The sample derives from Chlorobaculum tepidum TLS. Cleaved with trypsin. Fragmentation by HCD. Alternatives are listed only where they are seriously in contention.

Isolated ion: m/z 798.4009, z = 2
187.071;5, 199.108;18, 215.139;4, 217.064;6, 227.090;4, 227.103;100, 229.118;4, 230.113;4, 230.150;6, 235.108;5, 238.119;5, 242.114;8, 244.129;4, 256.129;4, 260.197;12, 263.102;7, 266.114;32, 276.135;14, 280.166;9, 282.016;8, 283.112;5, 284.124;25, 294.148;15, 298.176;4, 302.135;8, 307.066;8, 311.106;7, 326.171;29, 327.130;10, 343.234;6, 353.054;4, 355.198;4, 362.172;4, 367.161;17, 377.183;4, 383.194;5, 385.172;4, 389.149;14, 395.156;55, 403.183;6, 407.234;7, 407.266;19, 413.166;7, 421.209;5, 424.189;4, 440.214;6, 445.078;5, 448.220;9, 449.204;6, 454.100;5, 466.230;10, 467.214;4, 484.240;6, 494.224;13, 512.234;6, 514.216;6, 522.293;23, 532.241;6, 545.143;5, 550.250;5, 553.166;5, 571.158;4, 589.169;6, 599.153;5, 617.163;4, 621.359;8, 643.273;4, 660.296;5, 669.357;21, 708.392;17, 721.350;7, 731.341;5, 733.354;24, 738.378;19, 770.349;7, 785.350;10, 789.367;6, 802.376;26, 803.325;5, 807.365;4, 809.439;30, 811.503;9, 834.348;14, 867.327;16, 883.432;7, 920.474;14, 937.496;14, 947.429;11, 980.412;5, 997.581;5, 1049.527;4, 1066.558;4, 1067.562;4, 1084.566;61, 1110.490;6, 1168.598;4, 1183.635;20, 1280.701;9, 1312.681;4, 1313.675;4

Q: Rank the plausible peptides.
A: EGPEVFQTSVDFIK (very strong, 99%)

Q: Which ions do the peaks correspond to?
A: 1084.57 (y9), 395.16 (b4-H2O), 266.11 (b3-H2O), 809.44 (y7), 326.17 (internal PEV), 284.12 (b3), 522.29 (y4), 1183.64 (y10), 407.27 (y3), 708.39 (y6), 937.50 (y8), 920.47 (y8-NH3), 494.22 (b5-H2O), 260.20 (y2), 621.36 (y5), 302.14 (internal SVD), 413.17 (b4), 512.23 (b5), 403.18 (internal TSVD), 449.20 (internal SVDF), 484.24 (a5), 383.19 (internal GPEV), 187.07 (b2), 377.18 (internal FQT), 256.13 (a3), 1067.56 (y9-H2O iso1), 385.17 (a4), 1313.68 (y11 iso1), 1312.68 (y11), 362.17 (internal VDF), 1066.56 (y9-H2O)

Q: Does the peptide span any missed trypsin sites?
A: Zero missed sites.